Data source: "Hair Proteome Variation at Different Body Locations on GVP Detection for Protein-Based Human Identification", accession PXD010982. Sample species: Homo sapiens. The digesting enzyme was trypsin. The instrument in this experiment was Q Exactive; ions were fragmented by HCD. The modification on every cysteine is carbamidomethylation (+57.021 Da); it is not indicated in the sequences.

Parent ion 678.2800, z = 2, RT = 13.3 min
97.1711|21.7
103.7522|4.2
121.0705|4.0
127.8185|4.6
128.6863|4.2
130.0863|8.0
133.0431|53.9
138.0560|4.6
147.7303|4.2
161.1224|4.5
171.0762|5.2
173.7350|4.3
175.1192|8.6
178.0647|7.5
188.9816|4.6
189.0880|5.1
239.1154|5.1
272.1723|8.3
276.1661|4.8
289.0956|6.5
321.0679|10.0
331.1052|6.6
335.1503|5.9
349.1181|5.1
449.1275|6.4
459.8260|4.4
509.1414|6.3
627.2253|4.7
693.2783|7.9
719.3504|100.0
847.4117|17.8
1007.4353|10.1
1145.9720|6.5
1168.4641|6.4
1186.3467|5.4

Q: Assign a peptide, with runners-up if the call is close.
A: STCCQPSCVTR (confidence 99%)

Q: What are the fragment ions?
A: 175.12 [y1] | 276.17 [y2] | 719.35 [y6] | 847.41 [y7] | 1007.44 [y8] | 189.09 [b2] | 349.12 [b3] | 509.14 [b4] | 171.08 [b2-H2O] | 331.11 [b3-H2O] | 289.10 [internal-CQ] | 321.07 [internal-CC] | 449.13 [internal-CCQ] | 133.04 [immonium C(cam)]

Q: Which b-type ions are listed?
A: b2, b3 and b4.